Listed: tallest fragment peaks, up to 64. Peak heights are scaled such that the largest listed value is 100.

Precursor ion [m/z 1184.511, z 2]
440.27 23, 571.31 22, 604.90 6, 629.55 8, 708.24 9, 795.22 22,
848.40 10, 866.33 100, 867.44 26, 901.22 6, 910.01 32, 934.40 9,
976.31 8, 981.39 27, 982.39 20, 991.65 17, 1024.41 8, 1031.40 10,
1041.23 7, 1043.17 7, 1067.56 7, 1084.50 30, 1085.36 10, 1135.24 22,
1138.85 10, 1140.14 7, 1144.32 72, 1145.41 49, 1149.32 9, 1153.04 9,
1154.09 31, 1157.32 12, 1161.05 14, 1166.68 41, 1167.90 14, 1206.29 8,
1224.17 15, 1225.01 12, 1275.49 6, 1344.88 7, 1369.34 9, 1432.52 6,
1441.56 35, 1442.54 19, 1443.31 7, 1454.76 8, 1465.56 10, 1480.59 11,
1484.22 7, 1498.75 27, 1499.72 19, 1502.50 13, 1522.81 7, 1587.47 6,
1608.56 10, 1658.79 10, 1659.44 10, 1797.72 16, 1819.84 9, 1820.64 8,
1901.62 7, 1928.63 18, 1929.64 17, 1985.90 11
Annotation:
440.27: y4
571.31: y5 +M
708.24: y6 +H
795.22: y7 +S
866.33: y8 +A
981.39: y9 +D
1144.32: y10 +Y
1441.56: y13 +PTV
1498.75: y14 +G
1658.79: y15 +C(+57.02)
910.01: y16^2 +C(+57.02)
991.65: y17^2 +Y
1084.50: y18^2 +W
1135.24: y19^2 +T
1024.41: b8
1502.50: b12
1797.72: b15 +ASH
1928.63: b16 +M
1985.90: b17 +G
848.40: y8-H2O
1480.59: y14-H2O
1206.29: b10-H2O
867.44: y8 13C
982.39: y9 13C
1145.41: y10 13C
1442.54: y13 13C
1499.72: y14 13C
1929.64: b16 13C
ID: VTWYC(+57.02)C(+57.02)GPTVYDASHMGHAR - very high, 99%
Modified residues: carbamidomethylation on C5 and carbamidomethylation on C6 | Molecular formula: C102H146N30O30S3 | Calculated monoisotopic mass: 2366.9983 Da | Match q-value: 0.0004 | Protein: Cysteine--tRNA ligase, cytoplasmic (CARS1, P49589) | Position in protein: 50-69 | Organism: Homo sapiens | Order taken from the database: T9-V10, H18-R20

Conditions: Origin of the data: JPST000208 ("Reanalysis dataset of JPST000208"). Derived from Homo sapiens. Conditions of this sample: material: cultured cells; health: colorectal cancer; mixed cell lines: SW480 (non-metastatic) and SW620 (metastatic). The protease here was trypsin. MS used: LTQ Orbitrap Velos. Fragment masses are of low resolution, good to about 0.5 m/z.